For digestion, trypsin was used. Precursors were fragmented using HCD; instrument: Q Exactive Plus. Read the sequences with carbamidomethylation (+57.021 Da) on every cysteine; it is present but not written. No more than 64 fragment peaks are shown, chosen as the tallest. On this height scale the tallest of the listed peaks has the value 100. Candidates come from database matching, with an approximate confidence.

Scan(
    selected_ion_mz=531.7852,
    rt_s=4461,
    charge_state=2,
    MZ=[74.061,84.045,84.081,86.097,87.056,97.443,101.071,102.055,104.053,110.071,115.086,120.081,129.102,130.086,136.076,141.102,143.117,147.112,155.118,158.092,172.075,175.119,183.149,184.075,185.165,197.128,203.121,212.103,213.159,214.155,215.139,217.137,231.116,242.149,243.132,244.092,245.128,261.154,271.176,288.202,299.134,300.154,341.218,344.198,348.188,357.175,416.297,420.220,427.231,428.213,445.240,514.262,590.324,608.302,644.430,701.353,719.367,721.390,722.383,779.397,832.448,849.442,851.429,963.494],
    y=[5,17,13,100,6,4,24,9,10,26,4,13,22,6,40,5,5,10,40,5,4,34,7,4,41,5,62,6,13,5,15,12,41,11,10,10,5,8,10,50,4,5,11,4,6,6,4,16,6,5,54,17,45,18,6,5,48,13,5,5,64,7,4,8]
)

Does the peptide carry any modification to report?
None to report.

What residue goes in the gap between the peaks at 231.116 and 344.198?
The step is 113.082; leucine or isoleucine (L/I) has residue mass 113.084 and matches it.

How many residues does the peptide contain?
Length: 10 residues.

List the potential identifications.
VMLEGISASR, 99%

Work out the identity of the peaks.
175.119 -> y(1) | 420.220 -> y(4) | 590.324 -> y(6) | 719.367 -> y(7) | 832.448 -> y(8) | 963.494 -> y(9) | 231.116 -> b(2) | 344.198 -> b(3) | 158.092 -> y(1)-NH3 | 701.353 -> y(7)-H2O | 203.121 -> a(2) | 215.139 -> int. LE-CO | 243.132 -> int. LE | 300.154 -> int. LEG | 84.045 -> imm(E-H2O) | 86.097 -> imm(L/I) | 102.055 -> imm(E) | 104.053 -> imm(M)

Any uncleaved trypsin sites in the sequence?
Missed sites: 0.

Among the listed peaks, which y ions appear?
y1, y4, y6, y7, y8 and y9.